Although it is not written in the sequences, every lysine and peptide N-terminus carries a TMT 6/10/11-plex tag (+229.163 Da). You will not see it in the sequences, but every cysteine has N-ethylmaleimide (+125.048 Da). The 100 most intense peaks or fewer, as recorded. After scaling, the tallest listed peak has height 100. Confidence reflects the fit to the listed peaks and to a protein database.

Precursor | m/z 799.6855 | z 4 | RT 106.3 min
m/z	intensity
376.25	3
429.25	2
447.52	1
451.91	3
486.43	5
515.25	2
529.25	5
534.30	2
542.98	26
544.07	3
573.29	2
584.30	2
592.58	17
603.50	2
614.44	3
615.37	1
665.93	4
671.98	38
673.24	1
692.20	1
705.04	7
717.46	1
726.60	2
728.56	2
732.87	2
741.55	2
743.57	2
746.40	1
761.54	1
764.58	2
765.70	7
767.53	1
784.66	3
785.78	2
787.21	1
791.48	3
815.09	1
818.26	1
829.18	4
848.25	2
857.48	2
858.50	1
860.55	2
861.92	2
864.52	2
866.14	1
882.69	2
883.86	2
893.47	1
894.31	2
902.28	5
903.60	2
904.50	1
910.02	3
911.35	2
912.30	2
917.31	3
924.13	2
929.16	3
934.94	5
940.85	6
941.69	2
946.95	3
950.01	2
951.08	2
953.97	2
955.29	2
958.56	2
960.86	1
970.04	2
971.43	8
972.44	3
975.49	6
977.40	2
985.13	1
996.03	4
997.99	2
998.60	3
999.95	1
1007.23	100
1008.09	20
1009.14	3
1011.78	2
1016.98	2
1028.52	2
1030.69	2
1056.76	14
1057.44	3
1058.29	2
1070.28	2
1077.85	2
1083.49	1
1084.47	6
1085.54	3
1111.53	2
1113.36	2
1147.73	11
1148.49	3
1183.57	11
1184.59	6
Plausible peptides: {"N[+0.9840]GIVNENIVPEGYDFVFRPISASAK": "90%"}
Mods: deamidation on N1
Chemical formula: C140[13C]8H229N33[15N]2O43
Theoretical neutral mass: 3194.7018 Da
Mass error: +3.5 ppm
Intensity explained: 54%
Backbone bonds with an ion: 7 of 24
Protein match: Intermembrane lipid transfer protein VPS13A (Vps13a, Q5H8C4)
Taxon: Mus musculus
Ions assigned: {"376.25": "y1", "542.98": "b8(2+)", "592.58": "b9(2+)", "614.44": "b4", "615.37": "b4 isotope", "671.98": "y16(3+)", "971.43": "b7", "972.44": "b7 isotope", "996.03": "b16(2+)", "1007.23": "y16(2+)", "1056.76": "y17(2+)", "1084.47": "b8", "1085.54": "b8 isotope", "1147.73": "b18(2+)", "1183.57": "b9", "1184.59": "b9 isotope"}

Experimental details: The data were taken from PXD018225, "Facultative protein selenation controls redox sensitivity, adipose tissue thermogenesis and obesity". The specimen is from Mus musculus. Protease used: trypsin. Acquisition: CID on LTQ Orbitrap Velos. Fragments were measured at unit resolution, so match them within 0.5 m/z.